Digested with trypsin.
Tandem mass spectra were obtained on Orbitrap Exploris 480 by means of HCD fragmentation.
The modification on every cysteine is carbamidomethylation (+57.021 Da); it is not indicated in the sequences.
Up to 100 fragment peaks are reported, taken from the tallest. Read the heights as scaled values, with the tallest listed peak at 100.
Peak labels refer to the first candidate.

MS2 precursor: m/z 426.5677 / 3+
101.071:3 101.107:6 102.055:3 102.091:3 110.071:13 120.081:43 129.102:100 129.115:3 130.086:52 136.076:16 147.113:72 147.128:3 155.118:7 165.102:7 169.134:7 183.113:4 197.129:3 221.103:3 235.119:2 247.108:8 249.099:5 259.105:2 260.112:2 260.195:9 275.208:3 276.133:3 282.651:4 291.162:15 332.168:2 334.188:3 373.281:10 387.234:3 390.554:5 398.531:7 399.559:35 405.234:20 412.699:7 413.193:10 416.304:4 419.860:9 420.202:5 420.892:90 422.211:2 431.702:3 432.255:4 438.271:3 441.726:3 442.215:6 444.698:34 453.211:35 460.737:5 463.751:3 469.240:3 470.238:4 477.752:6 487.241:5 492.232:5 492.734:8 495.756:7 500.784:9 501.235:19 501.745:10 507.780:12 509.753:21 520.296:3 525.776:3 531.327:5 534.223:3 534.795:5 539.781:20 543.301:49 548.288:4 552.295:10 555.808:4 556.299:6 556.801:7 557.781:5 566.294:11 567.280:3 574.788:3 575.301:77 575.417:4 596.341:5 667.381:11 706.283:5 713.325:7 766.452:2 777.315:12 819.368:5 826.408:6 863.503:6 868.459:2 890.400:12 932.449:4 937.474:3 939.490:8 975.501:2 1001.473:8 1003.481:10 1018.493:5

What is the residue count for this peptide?
11 residues long.

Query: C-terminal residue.
K = lysine.

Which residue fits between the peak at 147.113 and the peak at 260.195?
A gap of 113.082 fits leucine or isoleucine (L/I), residue mass 113.084.

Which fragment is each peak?
y1+ +K = 147.113; y2+ +L = 260.195; y3+ +L = 373.281; y9++ = 539.781; y10++ +A = 575.301; b8++ = 453.211; b9+ +L = 1018.493; b9++ = 509.753; b10++ +L = 566.294; y1-H2O+ = 129.102; y1-NH3+ = 130.086; y9-CH4SO++ = 507.780; y10-CH4SO++ = 543.301; b2-NH3+ = 183.113; b3-H2O++ = 120.081; b8-NH3++ = 444.698; b9-NH3+ = 1001.473; b9-NH3++ = 501.235; b10-NH3++ = 557.781; a1+ = 101.107; prec-CH4SO+++ = 405.234; prec-NH3+++ = 420.892; imm(E) = 102.055; imm(R) = 129.115

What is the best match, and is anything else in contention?
1) KAGM(ox)TREDLLK - 99%
Probably mixed in: FQHPVAGTYKK, charge 3, m/z 425.90; its peaks: y2+ = 275.208; b2+ = 276.133; b3+ = 413.193; y3+ = 438.271; y5+ = 596.341; y6+ = 667.381; y8+ = 863.503